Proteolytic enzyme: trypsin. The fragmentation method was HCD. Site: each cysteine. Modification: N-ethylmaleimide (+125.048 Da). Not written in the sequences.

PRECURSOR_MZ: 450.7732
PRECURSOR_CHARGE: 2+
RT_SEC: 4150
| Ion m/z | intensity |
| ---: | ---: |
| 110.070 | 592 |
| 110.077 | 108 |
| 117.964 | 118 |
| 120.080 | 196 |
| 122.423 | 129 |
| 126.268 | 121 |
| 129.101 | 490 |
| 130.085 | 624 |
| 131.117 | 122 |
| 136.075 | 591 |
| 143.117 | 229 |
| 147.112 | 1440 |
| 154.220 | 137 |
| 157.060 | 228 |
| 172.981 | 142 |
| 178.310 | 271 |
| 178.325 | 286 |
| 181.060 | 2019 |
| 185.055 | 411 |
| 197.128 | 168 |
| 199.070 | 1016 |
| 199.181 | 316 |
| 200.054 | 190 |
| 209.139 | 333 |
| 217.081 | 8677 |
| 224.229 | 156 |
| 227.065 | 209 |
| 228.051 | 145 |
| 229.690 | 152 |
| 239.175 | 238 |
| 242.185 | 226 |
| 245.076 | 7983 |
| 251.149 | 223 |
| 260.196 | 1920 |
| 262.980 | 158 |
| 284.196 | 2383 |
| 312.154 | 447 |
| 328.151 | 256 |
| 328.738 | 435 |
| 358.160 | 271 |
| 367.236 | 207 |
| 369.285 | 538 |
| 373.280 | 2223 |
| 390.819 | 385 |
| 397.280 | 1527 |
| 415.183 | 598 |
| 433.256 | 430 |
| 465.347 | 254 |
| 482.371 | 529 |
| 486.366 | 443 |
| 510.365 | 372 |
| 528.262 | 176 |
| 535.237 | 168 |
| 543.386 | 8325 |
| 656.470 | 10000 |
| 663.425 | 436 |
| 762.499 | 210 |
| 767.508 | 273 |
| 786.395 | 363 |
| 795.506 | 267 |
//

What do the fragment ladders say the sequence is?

Taking the precursor at m/z 450.7732 with its charge of 2+, we get a neutral mass of 899.532 Da.

y series read C-terminus first; origin at water plus a proton (19.018):
y1 147.112: +128.094 = K
y2 260.196: +113.084 = L/I
y3 373.280: +113.084 = L/I
y4 486.366: +113.086 = L/I
y5 543.386: +57.020 = G
y6 656.470: +113.084 = L/I
The last y ion falls 244.07 short of MH+, which corresponds to a gap consistent with D + E, or M(+15.99) + P

Beginning at a proton (1.007), read the b ions from the N-terminus:
b2 245.076: +244.069 = a gap consistent with D + E, or M(+15.99) + P
b3 358.160: +113.084 = L/I
b4 415.183: +57.023 = G
b5 528.262: +113.079 = L/I
Interval from the last b ion to the full peptide (MH+ less H2O): 354.27 = an open gap

Reading, N- to C-terminus: <gap 244.069>LGLLLK (unresolved stretches are given as masses). I and L are not distinguished.

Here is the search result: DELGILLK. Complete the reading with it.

244.069: DE, 244.070 by calculation
Peptide mass: 899.533 Da (calculated).

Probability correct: 99%
Ions assigned: 656.470 = y6 | 217.081 = a2 | 543.386 = y5 | 245.076 = b2 | 284.196 = LGI internal | 373.280 = y3 | 260.196 = y2 | 397.280 = LGIL internal | 147.112 = y1 | 130.085 = y1-NH3 | 415.183 = b4 | 129.101 = y1-H2O | 486.366 = y4 | 328.738 = y6²⁺ | 767.508 = y7-H2O | 358.160 = b3 | 242.185 = y2-H2O | 227.065 = b2-H2O | 528.262 = b5